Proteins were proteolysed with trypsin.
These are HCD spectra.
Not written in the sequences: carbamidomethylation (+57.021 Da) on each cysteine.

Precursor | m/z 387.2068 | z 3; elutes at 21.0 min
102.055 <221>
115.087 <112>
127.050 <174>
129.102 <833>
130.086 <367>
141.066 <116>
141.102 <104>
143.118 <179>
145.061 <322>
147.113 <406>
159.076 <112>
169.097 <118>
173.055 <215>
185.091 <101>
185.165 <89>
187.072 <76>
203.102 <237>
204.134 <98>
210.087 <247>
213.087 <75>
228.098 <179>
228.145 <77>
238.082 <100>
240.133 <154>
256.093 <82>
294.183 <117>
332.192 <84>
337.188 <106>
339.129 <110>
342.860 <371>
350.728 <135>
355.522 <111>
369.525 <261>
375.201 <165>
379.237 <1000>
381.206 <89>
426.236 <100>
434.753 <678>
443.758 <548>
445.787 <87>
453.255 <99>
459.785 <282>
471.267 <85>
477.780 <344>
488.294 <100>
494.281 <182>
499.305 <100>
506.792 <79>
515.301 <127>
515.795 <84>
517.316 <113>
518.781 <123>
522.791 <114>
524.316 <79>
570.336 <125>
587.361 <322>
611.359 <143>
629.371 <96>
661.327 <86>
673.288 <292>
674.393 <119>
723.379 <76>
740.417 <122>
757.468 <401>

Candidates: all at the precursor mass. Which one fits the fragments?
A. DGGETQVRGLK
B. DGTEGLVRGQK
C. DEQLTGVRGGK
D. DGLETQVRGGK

B
In terms of matched b and y ions, the counts are 5 for A, 12 for B, 4 for C and 5 for D.

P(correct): 99%
Ions assigned: 102.055: imm. E, 129.102: y1-H2O, 130.086: y1-NH3, 141.066: internal GT-H2O, 145.061: a2, 147.113: y1, 159.076: internal GT, 173.055: b2, 187.072: internal EG, 256.093: b3-H2O, 294.183: y5 2+, 332.192: y3, 350.728: y6 2+, 379.237: y7 2+, 381.206: parent-H2O 3+, 434.753: y8-H2O 2+, 443.758: y8 2+, 471.267: y4-NH3, 488.294: y4, 494.281: y9 2+, 522.791: y10 2+, 570.336: y5-NH3, 587.361: y5, 757.468: y7